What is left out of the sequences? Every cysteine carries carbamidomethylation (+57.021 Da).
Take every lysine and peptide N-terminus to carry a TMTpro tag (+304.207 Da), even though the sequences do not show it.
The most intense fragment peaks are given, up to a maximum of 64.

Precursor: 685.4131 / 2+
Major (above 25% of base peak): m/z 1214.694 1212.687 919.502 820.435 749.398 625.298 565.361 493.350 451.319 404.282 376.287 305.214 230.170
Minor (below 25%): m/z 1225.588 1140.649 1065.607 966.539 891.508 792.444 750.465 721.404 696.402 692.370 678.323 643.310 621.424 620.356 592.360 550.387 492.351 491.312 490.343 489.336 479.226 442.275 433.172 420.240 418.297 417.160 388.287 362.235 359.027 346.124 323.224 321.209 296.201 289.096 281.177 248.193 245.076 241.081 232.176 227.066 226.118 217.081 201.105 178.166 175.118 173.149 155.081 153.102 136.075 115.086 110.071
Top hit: VSEEAVK (near certain)
Modifications: only the fixed ones
Chemical formula: C48[13C]14H106N10[15N]4O19
Calculated mass: 1368.8110 Da
Mass error: +0.5 ppm
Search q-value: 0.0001
Source protein: Protein phosphatase 1B (Ppm1b, P36993)
Residues: 301-307
Measured neutral mass: 1368.812 Da
Ion assignments: 305.214: cleaved tag, 346.124: SEE internal, 376.287: a1, 404.282: b1, 417.160: SEEA internal, 451.319: y1, 491.312: b2, 550.387: y2, 592.360: a3, 620.356: b3, 621.424: y3, 721.404: a4, 749.398: b4, 750.465: y4, 792.444: a5, 820.435: b5, 891.508: a6, 919.502: b6, 966.539: y6

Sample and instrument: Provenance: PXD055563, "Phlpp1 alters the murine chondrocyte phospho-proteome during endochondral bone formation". Sample source (organism): Mus musculus. Conditions of this sample: material: chondrocytes; extract: total protein (unenriched); fraction: 10. Protease used: trypsin. Data were collected on Orbitrap Fusion Lumos.